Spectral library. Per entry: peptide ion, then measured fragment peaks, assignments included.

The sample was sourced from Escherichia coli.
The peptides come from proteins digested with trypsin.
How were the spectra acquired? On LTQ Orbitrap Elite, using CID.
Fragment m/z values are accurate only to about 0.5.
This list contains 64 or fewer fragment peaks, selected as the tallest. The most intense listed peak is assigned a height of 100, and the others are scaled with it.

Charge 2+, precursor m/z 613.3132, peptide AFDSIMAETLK
191.1 19 a2
192.0 3
219.0 19 b2
260.2 4 y2
334.0 20 b3
335.2 8
361.1 23 y3
370.1 4
387.3 6
397.1 6
401.3 4
403.1 4
420.9 8
428.1 5
429.3 9
454.6 4
457.2 5
464.2 4
466.5 5
477.2 5
488.1 11
489.2 4
490.2 17 y4
491.3 9
498.3 5
499.3 5
500.3 7
505.8 6
506.4 6
516.2 37 b5-H2O
517.2 9 b5-H2O M+1
534.1 32 b5
535.1 7 b5 M+1
542.3 5
560.4 4
561.2 40 y5
562.2 5 y5 M+1
585.3 15
594.4 4
595.2 22
596.3 7
603.1 4
604.2 5 precursor-H2O^2
637.4 4
647.2 6 b6-H2O
648.1 4
665.2 13 b6
692.3 100 y6
693.2 30 y6 M+1
696.7 5
736.3 13 b7
749.4 7
805.4 14 y7
806.3 5 y7 M+1
833.6 7
847.3 5 b8-H2O
865.4 12
892.4 18 y8
893.3 6 y8 M+1
942.5 4
966.5 3 b9
1007.3 23 y9
1008.6 15
1079.4 4 b10
P(correct): 99%

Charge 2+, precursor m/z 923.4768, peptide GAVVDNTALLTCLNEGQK
327.1 8 b4
332.1 7 y3
384.1 7
402.1 6
461.2 7 y4
514.3 9
515.2 11
516.2 12
517.3 6
544.4 8
575.3 21 y5
612.5 7
627.4 6
639.6 11
640.4 10
645.4 6
657.4 6 b7
662.3 6
688.4 25 y6
689.3 6 y6 M+1
693.2 9
710.3 14 b8-H2O
711.2 31 b8-NH3
728.4 7 b8
791.4 36 y7
792.3 12 y7 M+1
823.2 10 b9-H2O
824.3 21 b9-NH3
825.5 10 b9-NH3 M+1
841.5 23 b9
842.4 13 b9 M+1
880.4 6
890.7 6
892.4 100 y8
893.3 41 y8 M+1
905.2 9
906.2 14
930.6 8
936.6 9 b10-H2O
937.4 15 b10-NH3
938.5 6 b10-NH3 M+1
954.5 24 b10
955.4 6 b10 M+1
987.5 7 y9-H2O
1005.4 78 y9
1006.4 28 y9 M+1
1037.5 6 b11-H2O
1038.7 11 b11-NH3
1055.6 9 b11
1056.6 7 b11 M+1
1118.4 51 y10
1119.6 21
1189.4 30 y11
1201.6 8
1206.6 6
1253.4 7
1290.7 9 y12
1386.6 8
1404.7 9 y13
1487.4 6
1497.5 6
1519.6 8 y14
1520.6 9 y14 M+1
1699.8 7
P(correct): 99%